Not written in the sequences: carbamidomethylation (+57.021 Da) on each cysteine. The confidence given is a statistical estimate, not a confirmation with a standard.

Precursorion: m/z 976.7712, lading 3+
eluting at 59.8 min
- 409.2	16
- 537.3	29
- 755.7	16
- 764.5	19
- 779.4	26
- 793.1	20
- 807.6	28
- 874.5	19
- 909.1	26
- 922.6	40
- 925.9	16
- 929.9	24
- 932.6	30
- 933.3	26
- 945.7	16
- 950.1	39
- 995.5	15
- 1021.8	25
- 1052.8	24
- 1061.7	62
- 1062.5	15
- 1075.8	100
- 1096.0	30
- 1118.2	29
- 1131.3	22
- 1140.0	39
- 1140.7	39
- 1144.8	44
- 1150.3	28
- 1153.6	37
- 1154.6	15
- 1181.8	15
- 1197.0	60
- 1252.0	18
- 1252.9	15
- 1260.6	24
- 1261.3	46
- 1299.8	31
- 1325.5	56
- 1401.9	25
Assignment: [+27.9949]-NHEQLEGNERYEGYCVDLAYEIAK 0.85
Mass error: -3.9 ppm
Bonds covered: 16 of 23
Stretches of unproven order: G7-E9, R10-E12, Y20-E21, I22-K24
Assignments:
- 409.2	16 <b3>
- 537.3	29 <b4>
- 755.7	16 <n/a>
- 764.5	19 <b12 2+>
- 779.4	26 <b6>
- 793.1	20 <b13 2+>
- 807.6	28 <y7>
- 874.5	19 <b14 2+>
- 909.1	26 <n/a>
- 922.6	40 <y8>
- 925.9	16 <y15 2+>
- 929.9	24 <y23 3+>
- 932.6	30 <n/a>
- 933.3	26 <n/a>
- 945.7	16 <n/a>
- 950.1	39 <n/a>
- 995.5	15 <n/a>
- 1021.8	25 <y9>
- 1052.8	24 <n/a>
- 1061.7	62 <b17 2+>
- 1062.5	15 <n/a>
- 1075.8	100 <y18 2+>
- 1096.0	30 <n/a>
- 1118.2	29 <b18 2+>
- 1131.3	22 <y19-H2O 2+>
- 1140.0	39 <y19 2+>
- 1140.7	39 <n/a>
- 1144.8	44 <b19-H2O 2+>
- 1150.3	28 <n/a>
- 1153.6	37 <b19 2+>
- 1154.6	15 <n/a>
- 1181.8	15 <y10>
- 1197.0	60 <y20 2+>
- 1252.0	18 <n/a>
- 1252.9	15 <n/a>
- 1260.6	24 <y21 2+>
- 1261.3	46 <n/a>
- 1299.8	31 <b21 2+>
- 1325.5	56 <y22 2+>
- 1401.9	25 <y12>

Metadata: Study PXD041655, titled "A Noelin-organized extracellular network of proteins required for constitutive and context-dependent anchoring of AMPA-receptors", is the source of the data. Species listed for the study: Mus musculus and Rattus norvegicus. The sample: method: Orbitrap Elite, nanoLC-MS/MS, CID top-10, positive; genotype: wild type; treatment: affinity purification with anti-GluA1-4 antibody mix. The proteins underwent trypsin digestion. Fragmentation method: CID. Fragment m/z values are accurate only to about 0.5.